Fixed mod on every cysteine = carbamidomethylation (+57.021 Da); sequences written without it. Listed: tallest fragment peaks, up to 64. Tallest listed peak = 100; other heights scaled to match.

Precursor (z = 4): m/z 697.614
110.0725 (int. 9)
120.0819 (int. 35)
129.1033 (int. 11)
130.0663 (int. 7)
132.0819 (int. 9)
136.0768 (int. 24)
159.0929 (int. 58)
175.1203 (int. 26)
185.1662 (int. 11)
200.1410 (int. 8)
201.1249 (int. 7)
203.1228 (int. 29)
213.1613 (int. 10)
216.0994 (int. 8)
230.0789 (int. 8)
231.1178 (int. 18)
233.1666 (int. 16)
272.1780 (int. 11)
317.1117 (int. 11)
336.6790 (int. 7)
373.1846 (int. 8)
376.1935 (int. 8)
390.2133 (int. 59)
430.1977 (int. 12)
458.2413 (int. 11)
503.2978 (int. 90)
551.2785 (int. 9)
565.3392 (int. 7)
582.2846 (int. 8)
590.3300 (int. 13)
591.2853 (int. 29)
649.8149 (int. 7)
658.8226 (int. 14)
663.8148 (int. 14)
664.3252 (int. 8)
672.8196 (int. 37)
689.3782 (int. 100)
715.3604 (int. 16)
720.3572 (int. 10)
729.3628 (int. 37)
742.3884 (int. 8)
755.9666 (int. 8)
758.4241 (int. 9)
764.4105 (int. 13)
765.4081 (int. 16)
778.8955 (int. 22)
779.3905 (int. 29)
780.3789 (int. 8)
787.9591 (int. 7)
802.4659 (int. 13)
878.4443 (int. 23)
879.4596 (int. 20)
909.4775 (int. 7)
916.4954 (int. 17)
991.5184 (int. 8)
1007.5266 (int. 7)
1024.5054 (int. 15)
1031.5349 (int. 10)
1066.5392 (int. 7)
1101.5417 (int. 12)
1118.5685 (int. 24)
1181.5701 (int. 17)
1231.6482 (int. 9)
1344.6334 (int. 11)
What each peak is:
175.1203  y1 +R
390.2133  y3 +SQ
503.2978  y4 +I
689.3782  y5 +W
802.4659  y6 +L
1031.5349  y8 +DN
1118.5685  y9 +S
1231.6482  y10 +I
1066.5392  b9
1181.5701  b10 +D
591.2853  b10++
1344.6334  b11 +Y
672.8196  b11++
729.3628  b12++ +I
778.8955  b13++ +V
373.1846  y3-NH3
336.6790  y5-NH3++
1101.5417  y9-NH3
551.2785  y9-NH3++
582.2846  b10-H2O++
663.8148  b11-H2O++
720.3572  b12-H2O++
185.1662  IV-CO internal
201.1249  IS internal
213.1613  IV internal
216.0994  SQ internal
230.0789  DN internal
317.1117  SDN internal
430.1977  ISDN internal
120.0819  immonium F
136.0768  immonium Y
159.0929  immonium W
779.3905  b13++ iso1
Proposed sequence: EKDRFFSGVDYIVISDNLWISQR - 0.99
Formula: C127H191N33O38
Theoretical neutral mass: 2786.4028 Da
Protein match: Beta-Ala-His dipeptidase (CNDP1, Q96KN2)
Species: Homo sapiens
Order not shown by the fragments: E1-V9, D16-N17, S21-Q22

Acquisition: Sample source (organism): Homo sapiens. Protease used: trypsin. Precursor fragmentation: HCD.